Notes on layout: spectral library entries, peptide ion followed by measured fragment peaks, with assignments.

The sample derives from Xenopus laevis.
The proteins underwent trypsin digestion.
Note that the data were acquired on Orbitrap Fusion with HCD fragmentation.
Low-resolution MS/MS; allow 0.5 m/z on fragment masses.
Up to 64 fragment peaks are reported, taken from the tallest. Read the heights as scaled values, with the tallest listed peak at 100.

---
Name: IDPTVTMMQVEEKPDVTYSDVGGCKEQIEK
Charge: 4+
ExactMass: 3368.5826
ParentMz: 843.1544
mzs: [129.03,136.06,147.09,171.10,181.14,199.10,201.07,229.18,233.03,258.20,260.08,280.16,314.03,381.28,391.17,395.25,399.19,409.18,496.38,545.89,546.89,559.53,623.28,643.26,646.49,677.89,681.19,779.49,782.15,785.21,786.48,787.33,794.42,826.25,828.40,871.62,884.91,934.52,935.42,949.02,949.72,982.29,991.39,1015.67,1016.36,1017.36,1048.06,1048.75,1063.02,1118.50,1127.65,1128.45,1147.50,1177.30,1178.25,1205.23,1206.49,1232.25,1241.30,1242.41,1292.57,1306.80,1307.90,1423.32]
intensities: [39,18,15,24,31,34,35,23,13,17,11,25,9,10,11,12,11,10,21,25,16,10,9,16,15,9,10,21,14,14,48,11,15,14,23,39,35,83,39,100,39,71,51,29,27,21,26,18,21,17,31,17,16,22,26,10,9,9,20,15,13,15,20,12]
ion: ["y1-H2O","Imm-Y","y1",null,null,null,"a2","b2",null,"y2-H2O",null,null,null,null,null,null,null,"b4-H2O","y9 2+","y10 2+",null,null,null,null,"y5",null,null,null,null,"y21 3+",null,null,null,null,"y15 2+","y23 3+",null,"y8","y8 isotope","y25 3+ or b17-H2O 2+",null,"y26 3+","y9","y27 3+",null,null,"y28 3+",null,"y19 2+",null,"y20 2+",null,null,"y21 2+",null,null,null,"y22-H2O 2+","y22 2+",null,"y12","y23 2+",null,null]
P(correct): 99%

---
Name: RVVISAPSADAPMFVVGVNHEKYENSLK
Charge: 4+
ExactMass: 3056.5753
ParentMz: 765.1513
mzs: [129.15,130.00,136.13,147.09,153.10,185.13,201.15,229.08,304.76,355.26,371.17,372.18,376.09,396.38,432.33,442.15,461.19,468.26,475.22,534.41,537.33,555.25,596.48,598.38,599.29,608.34,626.37,627.44,642.29,664.55,680.90,709.72,756.76,758.49,759.27,808.52,809.52,841.04,873.77,881.61,882.44,947.66,987.77,995.92,996.61,997.53,998.56,1031.89,1039.70,1067.51,1068.58,1088.76,1089.60,1124.80,1125.49,1146.47,1167.82,1168.66,1216.83,1261.56,1262.67,1417.67,1418.61,1516.58]
intensities: [21,9,13,14,7,8,12,17,6,8,29,6,15,6,8,6,8,12,9,6,7,17,9,20,7,6,95,27,7,31,7,20,11,21,30,31,9,9,12,35,37,26,13,51,100,29,11,17,13,37,17,12,23,11,5,7,9,8,6,7,9,9,10,7]
ion: [null,null,"Imm-Y","y1",null,null,null,null,null,"b3",null,null,null,null,null,null,"y4","b4",null,"b11 2+","b5-H2O","b5",null,"a6",null,"b6-H2O","b6","b6 isotope",null,"y17 3+","y11 2+","y12 2+",null,null,"y13 2+","y14 2+",null,null,null,"y7 or b9","y15 2+",null,null,"y17 2+","b10","b10 isotope",null,"y18 2+",null,"b11","b11 isotope",null,null,"y20 2+",null,"b12-H2O","y21 2+",null,"y22 2+","y10",null,"y12","y12 isotope","y13"]
P(correct): 99%

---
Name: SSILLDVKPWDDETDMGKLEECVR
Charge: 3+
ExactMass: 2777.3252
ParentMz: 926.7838
mzs: [129.02,136.14,147.07,159.06,175.12,199.19,226.18,227.14,243.14,260.17,270.10,288.03,328.21,342.24,356.15,373.15,401.24,438.90,506.07,514.22,532.90,575.40,610.93,629.33,635.27,643.10,662.20,681.29,748.30,754.53,763.27,781.55,793.85,797.80,819.39,831.53,854.42,869.11,876.45,898.29,905.26,918.53,962.08,962.87,1026.19,1027.01,1058.71,1064.21,1075.74,1094.43,1133.20,1133.98,1179.43,1180.69,1189.36,1190.08,1201.75,1246.16,1246.96,1280.51,1281.75,1415.85,1923.84,1924.85]
intensities: [49,10,9,8,15,12,12,14,12,10,34,31,11,13,11,7,19,10,12,9,12,9,9,13,11,9,9,9,23,10,12,11,12,19,9,18,10,16,10,10,25,32,100,43,64,16,14,20,20,13,27,21,13,16,14,37,8,15,11,9,8,9,8,8]
ion: [null,null,"a2","Imm-W","y1 or b2",null,null,null,null,"a3","b3-H2O","b3",null,null,null,"a4","b4","y7 2+","y4","b5","y9 2+",null,null,"b6","y5",null,null,null,"y6",null,"y13 2+",null,null,null,null,null,null,"y22 3+ or b23 3+","y7",null,null,null,"y16 2+",null,"y17 2+",null,null,null,"y18 2+",null,"y19 2+",null,"y10","y20-H2O 2+","y20 2+",null,"b21 2+","y21 2+",null,"y11",null,null,null,null]
P(correct): 99%